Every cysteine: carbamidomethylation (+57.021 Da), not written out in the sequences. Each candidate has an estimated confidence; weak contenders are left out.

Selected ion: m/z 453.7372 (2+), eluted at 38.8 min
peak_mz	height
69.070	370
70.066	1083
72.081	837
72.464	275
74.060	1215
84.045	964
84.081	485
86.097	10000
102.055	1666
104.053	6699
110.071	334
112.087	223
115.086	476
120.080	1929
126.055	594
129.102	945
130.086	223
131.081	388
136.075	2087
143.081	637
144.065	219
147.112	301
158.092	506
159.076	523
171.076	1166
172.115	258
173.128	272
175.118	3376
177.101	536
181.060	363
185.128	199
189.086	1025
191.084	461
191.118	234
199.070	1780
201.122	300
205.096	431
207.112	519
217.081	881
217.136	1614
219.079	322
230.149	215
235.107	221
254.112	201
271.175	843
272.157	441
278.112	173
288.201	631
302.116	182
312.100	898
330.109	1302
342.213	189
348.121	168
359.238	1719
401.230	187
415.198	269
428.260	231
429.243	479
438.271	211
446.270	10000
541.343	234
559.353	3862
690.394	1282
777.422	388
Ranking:
#1 ESMISALR: very strong
Modifications: none
Precursor error: -4.6 ppm
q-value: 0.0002
Order taken from the database: none
Labelled peaks: 84.05 imm(E-18) | 86.10 imm(L/I) | 102.06 a1 | 104.05 imm(M) | 112.09 imm(R-17) | 131.08 int(SA-28) | 158.09 y1-17 | 159.08 int(SA) | 173.13 int(IS-28) | 175.12 y1 | 185.13 int(AL) | 189.09 a2 | 191.08 int(SM-28) | 199.07 b2-18 | 201.12 int(IS) | 217.08 b2 | 219.08 int(SM) | 271.18 y2-17 | 272.16 int(ISA) | 288.20 y2 | 330.11 b3-18 | 342.21 y3-17 | 348.12 b3 | 359.24 y3 | 428.26 y4-18 | 429.24 y4-17 | 446.27 y4 | 541.34 y5-18 | 559.35 y5 | 690.39 y6 | 777.42 y7

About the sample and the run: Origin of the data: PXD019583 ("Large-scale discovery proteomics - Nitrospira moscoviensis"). Sample source (organism): Nitrospira moscoviensis. Sample conditions: run type: fraction series; strain: M-1; genome: NZ_CP011801.1; material: cells; medium: NOB mineral salts medium with nitrite; setting: membrane bioreactor, steady state; extract: soluble protein fraction, high pH reversed-phase fractionated; fraction: high pH fraction 3. The protease used was trypsin. Instrument for these spectra: Q Exactive.